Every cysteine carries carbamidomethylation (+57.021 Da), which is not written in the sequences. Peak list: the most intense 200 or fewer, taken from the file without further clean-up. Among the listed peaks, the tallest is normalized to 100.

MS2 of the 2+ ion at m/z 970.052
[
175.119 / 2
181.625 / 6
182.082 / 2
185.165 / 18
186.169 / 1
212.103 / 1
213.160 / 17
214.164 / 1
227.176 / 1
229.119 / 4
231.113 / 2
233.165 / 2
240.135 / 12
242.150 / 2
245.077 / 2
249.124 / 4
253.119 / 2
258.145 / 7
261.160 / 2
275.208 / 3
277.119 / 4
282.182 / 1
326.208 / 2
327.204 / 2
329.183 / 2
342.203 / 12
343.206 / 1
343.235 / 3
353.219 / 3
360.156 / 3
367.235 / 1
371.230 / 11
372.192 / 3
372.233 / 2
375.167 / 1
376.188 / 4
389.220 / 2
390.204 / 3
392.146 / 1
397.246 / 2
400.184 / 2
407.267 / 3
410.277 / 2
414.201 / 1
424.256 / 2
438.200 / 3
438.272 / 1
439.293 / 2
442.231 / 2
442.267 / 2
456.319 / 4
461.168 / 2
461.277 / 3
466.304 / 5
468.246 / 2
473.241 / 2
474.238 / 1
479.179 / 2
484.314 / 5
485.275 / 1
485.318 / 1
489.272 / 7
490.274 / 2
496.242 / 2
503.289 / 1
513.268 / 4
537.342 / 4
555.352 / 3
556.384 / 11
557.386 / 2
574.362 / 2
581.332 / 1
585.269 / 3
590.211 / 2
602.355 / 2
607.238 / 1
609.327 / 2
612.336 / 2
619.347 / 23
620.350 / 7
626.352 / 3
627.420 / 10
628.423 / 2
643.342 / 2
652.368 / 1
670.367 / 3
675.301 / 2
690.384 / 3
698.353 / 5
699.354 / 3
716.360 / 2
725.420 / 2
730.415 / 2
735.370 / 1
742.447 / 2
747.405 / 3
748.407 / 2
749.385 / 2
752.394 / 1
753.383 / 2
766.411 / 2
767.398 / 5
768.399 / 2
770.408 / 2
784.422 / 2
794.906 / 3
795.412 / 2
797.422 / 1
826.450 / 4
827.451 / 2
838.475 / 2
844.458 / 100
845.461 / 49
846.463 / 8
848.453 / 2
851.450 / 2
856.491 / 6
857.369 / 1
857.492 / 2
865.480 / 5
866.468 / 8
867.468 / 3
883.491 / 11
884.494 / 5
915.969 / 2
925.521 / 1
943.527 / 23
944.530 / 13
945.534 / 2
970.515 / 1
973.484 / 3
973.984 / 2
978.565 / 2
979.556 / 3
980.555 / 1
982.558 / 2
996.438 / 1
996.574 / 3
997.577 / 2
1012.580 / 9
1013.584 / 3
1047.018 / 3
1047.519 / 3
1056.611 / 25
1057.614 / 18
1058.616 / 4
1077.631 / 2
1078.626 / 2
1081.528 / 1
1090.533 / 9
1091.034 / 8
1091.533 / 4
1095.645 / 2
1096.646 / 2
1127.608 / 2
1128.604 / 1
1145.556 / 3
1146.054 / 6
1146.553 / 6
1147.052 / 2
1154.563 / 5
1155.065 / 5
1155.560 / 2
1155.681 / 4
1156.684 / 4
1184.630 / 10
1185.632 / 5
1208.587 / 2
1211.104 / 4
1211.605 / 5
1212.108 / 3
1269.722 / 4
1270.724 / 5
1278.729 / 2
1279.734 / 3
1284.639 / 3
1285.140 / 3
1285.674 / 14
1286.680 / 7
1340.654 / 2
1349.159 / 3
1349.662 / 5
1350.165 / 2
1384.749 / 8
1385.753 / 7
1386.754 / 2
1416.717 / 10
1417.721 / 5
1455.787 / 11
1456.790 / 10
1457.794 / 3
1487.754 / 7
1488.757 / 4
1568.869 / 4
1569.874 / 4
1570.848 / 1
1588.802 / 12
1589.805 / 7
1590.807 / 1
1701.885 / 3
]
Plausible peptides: {"GTVLLADNVIVPGAPDFLK": "almost certain, 99%"}
Chemical formula: C90H147N21O26; Theoretical neutral mass: 1938.0826 Da; Intensity explained: 53%; Cleavages seen: 13 of 18; Observed mass: 1938.089 Da
Peak labels: 844.458 -> y8, 845.461 -> y8 isotope, 1056.611 -> y10, 943.527 -> y9, 619.347 -> y5, 1057.614 -> y10 isotope, 944.530 -> y9 isotope, 240.135 -> b3-H2O, 1455.787 -> y14, 883.491 -> b9, 371.230 -> b4, 1456.790 -> y14 isotope, 846.463 -> y8 2nd isotope, 1384.749 -> y13, 866.468 -> b9-NH3, 1385.753 -> y13 isotope, 620.350 -> y5 isotope, 258.145 -> b3, 884.494 -> b9 isotope, 466.304 -> b5-H2O, 767.398 -> b8-NH3, 484.314 -> b5, 1270.724 -> y12 isotope, 865.480 -> b9-H2O, 1155.681 -> y11, 1269.722 -> y12, 537.342 -> b6-H2O, 826.450 -> y8-H2O, 1569.874 -> y15 isotope, 1156.684 -> y11 isotope, 376.188 -> int DFL, 1568.869 -> y15, 456.319 -> a5, 1058.616 -> y10 2nd isotope, 353.219 -> b4-H2O, 438.200 -> int PGAPD, 407.267 -> y3, 996.574 -> b10, 747.405 -> y7, 867.468 -> b9-NH3 isotope, 690.384 -> y6, 1457.794 -> y14 2nd isotope, 585.269 -> int PGAPDF, 360.156 -> int PDF, 555.352 -> b6, 979.556 -> b10-NH3, 343.235 -> a4, 233.165 -> int FL-CO, 1386.754 -> y13 2nd isotope, 400.184 -> int ADNV, 766.411 -> b8-H2O, 784.422 -> b8, 945.534 -> y9 2nd isotope, 748.407 -> y7 isotope, 261.160 -> int FL, 1095.645 -> b11, 1078.626 -> b11-NH3, 978.565 -> b10-H2O, 768.399 -> b8-NH3 isotope, 1077.631 -> b11-H2O, 827.451 -> y8-H2O isotope, 372.233 -> b4 isotope, 997.577 -> b10 isotope, 473.241 -> int PDFL, 442.231 -> int DNVI, 1096.646 -> b11 isotope, 327.204 -> int NVI, 367.235 -> int IVPG, 980.555 -> b10-NH3 isotope, 227.176 -> int LL, 652.368 -> b7-H2O, 485.318 -> b5 isotope, 414.201 -> int LADN, 925.521 -> y9-H2O
Probably mixed in: IVEFLQSFDEITAMTGDGVNDAPALKK (3+, m/z 970.49): 213.160 -> b2, 275.208 -> y2, 342.203 -> b3, 489.272 -> b4, 556.384 -> y5, 602.355 -> b5, 627.420 -> y6, 730.415 -> b6, 742.447 -> y7, 856.491 -> y8, 1012.580 -> y10, 1127.608 -> y11, 1184.630 -> y12, 1208.587 -> b10, 1285.674 -> y13, 1416.717 -> y14, 1487.754 -> y15, 1588.802 -> y16, 1701.885 -> y17

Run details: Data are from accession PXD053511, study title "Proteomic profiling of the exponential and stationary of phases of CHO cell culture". In terms of species, the sample is from Cricetulus griseus. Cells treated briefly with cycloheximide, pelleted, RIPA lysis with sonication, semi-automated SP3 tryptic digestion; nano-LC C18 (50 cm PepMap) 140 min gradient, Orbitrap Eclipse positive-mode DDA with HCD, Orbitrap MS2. Sample details: strain: CHO-K1GS (non-antibody producing); material: cell pellet; medium: CD FortiCHO with 4 mM L-glutamine; treatment: cycloheximide before harvest; dose: 100 µg/ml for 5 min; time: 96 h (exponential phase). Protein digestion was performed with trypsin. Acquisition details: instrument Orbitrap Eclipse, fragmentation HCD.